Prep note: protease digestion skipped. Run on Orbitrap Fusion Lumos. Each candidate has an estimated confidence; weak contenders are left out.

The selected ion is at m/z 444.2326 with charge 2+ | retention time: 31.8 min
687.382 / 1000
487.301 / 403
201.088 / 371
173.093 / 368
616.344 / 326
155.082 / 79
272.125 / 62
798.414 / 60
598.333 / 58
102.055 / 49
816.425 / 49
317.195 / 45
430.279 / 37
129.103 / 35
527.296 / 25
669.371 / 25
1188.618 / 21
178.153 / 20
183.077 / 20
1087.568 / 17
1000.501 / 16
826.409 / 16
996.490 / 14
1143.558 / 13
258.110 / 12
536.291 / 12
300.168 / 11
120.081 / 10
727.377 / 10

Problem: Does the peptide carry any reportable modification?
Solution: No, there is none to report.

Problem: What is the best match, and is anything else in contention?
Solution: AEAEGLRAA
Est. probability: 99%

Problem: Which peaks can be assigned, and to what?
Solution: 687.382 [y7+], 487.301 [y5+], 201.088 [b2+], 173.093 [a2+], 616.344 [y6+], 272.125 [b3+], 798.414 [b8+], 598.333 [y6-H2O+], 102.055 [Imm-E], 816.425 [y8+], 317.195 [y3+], 430.279 [y4+], 669.371 [y7-H2O+], 183.077 [b2-H2O+], 258.110 [int AEG], 300.168 [y3-NH3+], 727.377 [b7+]

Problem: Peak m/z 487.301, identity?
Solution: m/z 487.301 represents y5+, namely the last 5 residues (GLRAA), charge 1+.

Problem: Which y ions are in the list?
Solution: y3, y4, y5, y6, y7 and y8.